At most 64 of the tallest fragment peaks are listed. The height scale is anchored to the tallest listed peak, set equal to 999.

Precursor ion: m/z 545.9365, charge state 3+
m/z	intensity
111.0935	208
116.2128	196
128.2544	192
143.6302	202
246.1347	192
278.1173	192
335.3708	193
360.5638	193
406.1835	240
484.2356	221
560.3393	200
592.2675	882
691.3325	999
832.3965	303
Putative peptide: TGEPVYNAIVWQCR
Probability correct: 90%
PTMs: none; Mass error: +0.1 ppm; Matched intensity: 60%; Cleavages seen: 5 of 13; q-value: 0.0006; Source protein: Glycerol kinase (glpK, A0A4P9C9B7); Location: 93-106; Protein's organism: Eubacterium maltosivorans
Annotated peaks: y3 (406.1835); b5 (484.2356); y4 (592.2675); y5 (691.3325); b8 (832.3965)

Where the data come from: The material is from Eubacterium maltosivorans. Recorded for this sample: material: cells; medium: basal medium with 2.5 g/L peptone and 2.5 g/L yeast extract; treatment: carnitine; dose: 20 mM; time: late exponential phase. The proteins had been digested by trypsin. Fragmentation by HCD; spectra measured on Orbitrap Exploris 480.